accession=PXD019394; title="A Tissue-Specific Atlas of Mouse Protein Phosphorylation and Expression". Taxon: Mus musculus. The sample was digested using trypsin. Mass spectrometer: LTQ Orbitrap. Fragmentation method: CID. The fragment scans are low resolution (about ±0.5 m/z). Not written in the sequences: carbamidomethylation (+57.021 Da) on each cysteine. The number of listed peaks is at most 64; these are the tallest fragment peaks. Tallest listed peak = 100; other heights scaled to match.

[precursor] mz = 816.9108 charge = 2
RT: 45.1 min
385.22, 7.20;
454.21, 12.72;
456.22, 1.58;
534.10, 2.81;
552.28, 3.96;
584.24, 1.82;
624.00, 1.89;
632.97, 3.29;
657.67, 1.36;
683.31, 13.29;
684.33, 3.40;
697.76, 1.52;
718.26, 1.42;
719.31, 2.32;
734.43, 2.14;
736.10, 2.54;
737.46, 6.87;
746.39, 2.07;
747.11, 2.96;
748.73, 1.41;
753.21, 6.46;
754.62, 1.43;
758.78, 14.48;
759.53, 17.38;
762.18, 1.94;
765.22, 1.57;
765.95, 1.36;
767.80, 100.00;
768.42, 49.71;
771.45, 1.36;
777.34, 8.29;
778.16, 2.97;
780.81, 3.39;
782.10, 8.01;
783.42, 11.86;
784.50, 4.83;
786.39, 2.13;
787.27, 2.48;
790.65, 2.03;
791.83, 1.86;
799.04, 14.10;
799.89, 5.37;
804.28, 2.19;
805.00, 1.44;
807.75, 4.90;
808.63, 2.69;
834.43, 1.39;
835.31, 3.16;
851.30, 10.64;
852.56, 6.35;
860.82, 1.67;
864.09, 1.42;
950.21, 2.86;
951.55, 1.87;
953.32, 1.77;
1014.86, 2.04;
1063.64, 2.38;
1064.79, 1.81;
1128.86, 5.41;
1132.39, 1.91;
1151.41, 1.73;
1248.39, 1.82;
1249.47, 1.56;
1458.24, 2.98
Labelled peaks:
ion	m/z
y3 +PIR	385.22
y6 +GKS[+79.9663]	737.46
y7 +N	851.30
y11^2	632.97
b7	683.31
b8 +V	782.10
y4-98	454.21
y4-18	534.10
y6-18	719.31
y7-98	753.21
y8-98	852.56
parent-98^2	767.80
b7+i	684.33
Possible identities:
  [-17.0265]-QSGLSNLVNGKS[+79.9663]PIR (99%)
Chemical formula: C66H114N21O25P
Cleavages seen: 5 of 14
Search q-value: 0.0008
Species: Mus musculus
Observed mass: 1631.807 Da
Order not shown by the fragments: Q1-L4, S5-L7, G10-S12, P13-R15